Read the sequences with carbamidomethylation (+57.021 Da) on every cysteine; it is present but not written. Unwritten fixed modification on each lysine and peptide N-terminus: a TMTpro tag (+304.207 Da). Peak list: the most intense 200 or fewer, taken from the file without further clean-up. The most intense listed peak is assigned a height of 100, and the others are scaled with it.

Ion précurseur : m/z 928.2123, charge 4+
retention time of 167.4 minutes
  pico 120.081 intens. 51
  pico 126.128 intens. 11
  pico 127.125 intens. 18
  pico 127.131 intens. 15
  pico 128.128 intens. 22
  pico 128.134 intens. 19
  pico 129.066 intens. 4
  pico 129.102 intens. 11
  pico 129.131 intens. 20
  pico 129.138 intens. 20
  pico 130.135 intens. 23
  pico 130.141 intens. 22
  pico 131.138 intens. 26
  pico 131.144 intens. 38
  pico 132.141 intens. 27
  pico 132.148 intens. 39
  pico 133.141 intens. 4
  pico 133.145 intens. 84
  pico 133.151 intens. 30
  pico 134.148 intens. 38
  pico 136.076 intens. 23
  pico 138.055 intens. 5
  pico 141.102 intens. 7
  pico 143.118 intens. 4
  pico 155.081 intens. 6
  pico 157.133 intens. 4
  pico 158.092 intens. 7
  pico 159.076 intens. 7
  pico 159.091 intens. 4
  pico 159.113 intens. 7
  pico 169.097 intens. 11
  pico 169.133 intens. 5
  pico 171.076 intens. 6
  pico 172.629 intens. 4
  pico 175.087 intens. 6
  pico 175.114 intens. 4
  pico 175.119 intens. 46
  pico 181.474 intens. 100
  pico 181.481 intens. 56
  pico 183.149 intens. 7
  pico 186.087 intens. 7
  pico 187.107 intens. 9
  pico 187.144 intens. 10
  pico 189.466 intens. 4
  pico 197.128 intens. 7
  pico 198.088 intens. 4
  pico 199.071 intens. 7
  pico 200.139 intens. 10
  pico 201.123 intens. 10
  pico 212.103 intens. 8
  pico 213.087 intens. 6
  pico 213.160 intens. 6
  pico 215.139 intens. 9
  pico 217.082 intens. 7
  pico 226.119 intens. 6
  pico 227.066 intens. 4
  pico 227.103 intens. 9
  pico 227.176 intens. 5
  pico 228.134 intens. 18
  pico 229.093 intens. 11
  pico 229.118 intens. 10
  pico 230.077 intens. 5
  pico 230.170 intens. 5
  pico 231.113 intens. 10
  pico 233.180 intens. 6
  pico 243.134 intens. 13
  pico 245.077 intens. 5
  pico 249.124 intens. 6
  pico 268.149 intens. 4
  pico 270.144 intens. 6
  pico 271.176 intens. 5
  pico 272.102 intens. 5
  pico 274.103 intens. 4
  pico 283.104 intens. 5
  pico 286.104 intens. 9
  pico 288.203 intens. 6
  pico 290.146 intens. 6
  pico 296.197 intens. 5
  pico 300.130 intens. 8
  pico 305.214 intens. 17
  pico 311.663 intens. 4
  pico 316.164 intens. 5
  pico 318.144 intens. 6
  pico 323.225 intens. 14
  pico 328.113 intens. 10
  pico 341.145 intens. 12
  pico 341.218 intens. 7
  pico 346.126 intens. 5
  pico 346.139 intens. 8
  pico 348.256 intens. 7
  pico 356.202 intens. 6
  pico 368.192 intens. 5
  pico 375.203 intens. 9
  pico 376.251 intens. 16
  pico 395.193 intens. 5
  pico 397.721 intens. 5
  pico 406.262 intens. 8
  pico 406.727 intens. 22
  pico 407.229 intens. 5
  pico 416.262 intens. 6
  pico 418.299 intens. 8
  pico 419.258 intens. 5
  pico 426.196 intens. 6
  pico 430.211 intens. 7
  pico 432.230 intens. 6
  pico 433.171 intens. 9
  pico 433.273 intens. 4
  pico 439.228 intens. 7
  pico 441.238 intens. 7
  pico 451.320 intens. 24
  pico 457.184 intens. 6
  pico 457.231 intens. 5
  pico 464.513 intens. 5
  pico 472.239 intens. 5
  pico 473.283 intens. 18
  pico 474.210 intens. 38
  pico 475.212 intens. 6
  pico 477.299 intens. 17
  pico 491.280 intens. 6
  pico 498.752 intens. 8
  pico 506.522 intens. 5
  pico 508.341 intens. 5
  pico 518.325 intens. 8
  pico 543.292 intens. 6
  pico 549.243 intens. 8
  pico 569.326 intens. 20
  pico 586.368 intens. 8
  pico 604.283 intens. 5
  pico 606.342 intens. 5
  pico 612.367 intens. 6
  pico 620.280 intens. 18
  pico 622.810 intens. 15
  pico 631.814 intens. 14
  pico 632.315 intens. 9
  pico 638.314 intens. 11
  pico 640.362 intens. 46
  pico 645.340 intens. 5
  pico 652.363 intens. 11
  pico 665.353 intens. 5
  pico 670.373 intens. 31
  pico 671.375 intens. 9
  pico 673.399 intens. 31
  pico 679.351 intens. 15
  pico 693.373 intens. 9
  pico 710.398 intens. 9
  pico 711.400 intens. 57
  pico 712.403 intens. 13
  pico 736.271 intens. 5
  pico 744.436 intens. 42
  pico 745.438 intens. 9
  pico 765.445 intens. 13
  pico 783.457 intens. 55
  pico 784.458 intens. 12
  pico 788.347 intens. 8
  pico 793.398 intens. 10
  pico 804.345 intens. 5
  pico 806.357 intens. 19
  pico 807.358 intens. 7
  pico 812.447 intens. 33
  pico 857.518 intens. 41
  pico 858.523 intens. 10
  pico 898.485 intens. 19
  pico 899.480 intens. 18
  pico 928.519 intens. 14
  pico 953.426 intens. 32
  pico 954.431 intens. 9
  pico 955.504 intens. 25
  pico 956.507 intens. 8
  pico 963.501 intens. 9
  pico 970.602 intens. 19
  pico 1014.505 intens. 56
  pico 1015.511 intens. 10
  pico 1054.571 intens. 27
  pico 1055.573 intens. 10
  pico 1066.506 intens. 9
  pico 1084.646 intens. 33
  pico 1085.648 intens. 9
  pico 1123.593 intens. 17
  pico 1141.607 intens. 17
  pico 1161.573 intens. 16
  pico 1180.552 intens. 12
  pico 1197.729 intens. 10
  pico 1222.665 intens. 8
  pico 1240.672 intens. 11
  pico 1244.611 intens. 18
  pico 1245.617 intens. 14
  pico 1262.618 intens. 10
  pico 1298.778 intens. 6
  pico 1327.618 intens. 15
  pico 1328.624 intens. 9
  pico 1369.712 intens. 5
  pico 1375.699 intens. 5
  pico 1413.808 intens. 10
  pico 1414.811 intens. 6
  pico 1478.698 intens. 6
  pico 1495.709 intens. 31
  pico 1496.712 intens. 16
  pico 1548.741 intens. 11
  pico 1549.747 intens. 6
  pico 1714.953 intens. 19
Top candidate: ATYATSDFTLLELNNAANPAFNLFWAGW[Oxidation]DR
Match confidence: 0.70
Neutral mass: 3708.820 Da
Ion assignments:
ion	m/z
imm. F	120.081
reporter	126.128
reporter	127.125
reporter	127.131
reporter	128.128
reporter	128.134
reporter	129.131
reporter	129.138
reporter	130.135
reporter	130.141
reporter	131.138
reporter	131.144
reporter	132.141
reporter	132.148
reporter	133.141
reporter	133.145
reporter	133.151
reporter	134.148
imm. Y	136.076
y1-NH3+	158.092
imm. W	159.091
y1+	175.119
y2+	290.146
NNA internal	300.130
tag ion	305.214
PAF internal	316.164
a1+	348.256
FNL internal	375.203
b1+	376.251
NPAF internal	430.211
y3-H2O+	474.210
y3-H2O+ iso1	475.212
b2+	477.299
PAFNL internal	543.292
y4+	549.243
a3+	612.367
y5+	620.280
b3+	640.362
b4+	711.400
b4+ iso1	712.403
y6-H2O+	788.347
y6+	806.357
y6+ iso1	807.358
b5+	812.447
y7+	953.426
y7+ iso1	954.431
b7+	1014.505
b7+ iso1	1015.511
y8+	1066.506
b8+	1161.573
y9+	1180.552
b9-H2O+	1244.611
b9-H2O+ iso1	1245.617
b9+	1262.618
y10+	1327.618
y10+ iso1	1328.624
b10+	1375.699
y12+	1495.709
y12+ iso1	1496.712

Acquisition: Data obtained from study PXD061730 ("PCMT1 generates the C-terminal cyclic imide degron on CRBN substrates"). The study's record names Homo sapiens and Mus musculus. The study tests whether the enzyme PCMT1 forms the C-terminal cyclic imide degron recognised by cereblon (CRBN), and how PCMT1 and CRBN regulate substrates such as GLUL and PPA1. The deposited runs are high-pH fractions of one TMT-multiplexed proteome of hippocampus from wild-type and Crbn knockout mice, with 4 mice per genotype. Recorded for this sample: run type: fraction series; material: hippocampus; tmt channels: wild type and Crbn knockout mice (4 each); fraction: 7. Enzyme: trypsin. Fragmentation by HCD; spectra measured on Orbitrap Eclipse.